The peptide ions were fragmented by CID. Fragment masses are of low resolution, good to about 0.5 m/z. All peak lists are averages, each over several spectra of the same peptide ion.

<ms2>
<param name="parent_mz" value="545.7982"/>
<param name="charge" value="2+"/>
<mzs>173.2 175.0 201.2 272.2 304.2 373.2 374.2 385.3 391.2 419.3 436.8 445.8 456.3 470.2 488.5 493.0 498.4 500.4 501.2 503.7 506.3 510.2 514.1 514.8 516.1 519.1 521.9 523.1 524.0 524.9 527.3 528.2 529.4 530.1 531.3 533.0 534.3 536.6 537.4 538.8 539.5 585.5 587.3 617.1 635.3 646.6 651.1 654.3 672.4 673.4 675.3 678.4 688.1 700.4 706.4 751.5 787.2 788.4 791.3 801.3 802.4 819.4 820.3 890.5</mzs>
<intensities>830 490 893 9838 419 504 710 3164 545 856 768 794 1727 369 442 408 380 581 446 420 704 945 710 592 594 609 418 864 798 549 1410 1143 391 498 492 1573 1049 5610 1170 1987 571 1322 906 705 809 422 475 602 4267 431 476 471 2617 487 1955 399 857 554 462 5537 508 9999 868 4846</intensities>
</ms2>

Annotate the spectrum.
* 385.3 = y3 +IPR
* 456.3 = y4 +A
* 585.5 = y5 +E
* 672.4 = y6 +S
* 819.4 = y7 +F
* 890.5 = y8 +A
* 445.8 = y8++
* 201.2 = b2 +SL
* 419.3 = b4 +AF
* 506.3 = b5 +S
* 635.3 = b6 +E
* 706.4 = b7 +A
* 654.3 = y6-H2O
* 173.2 = a2
* 391.2 = a4
* 678.4 = a7
* 272.2 = y2 or b3
* 536.6 = prec-H2O++
* 673.4 = y6 iso1
* 820.3 = y7 iso1

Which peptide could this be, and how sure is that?
SLAFSEAIPR
Reliability: high, 99%
Runners-up: n/a

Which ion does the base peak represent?
What appears at m/z 819.4 is y7, namely the last 7 residues (FSEAIPR), charge 1+.

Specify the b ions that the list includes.
b2, b4, b5, b6 and b7.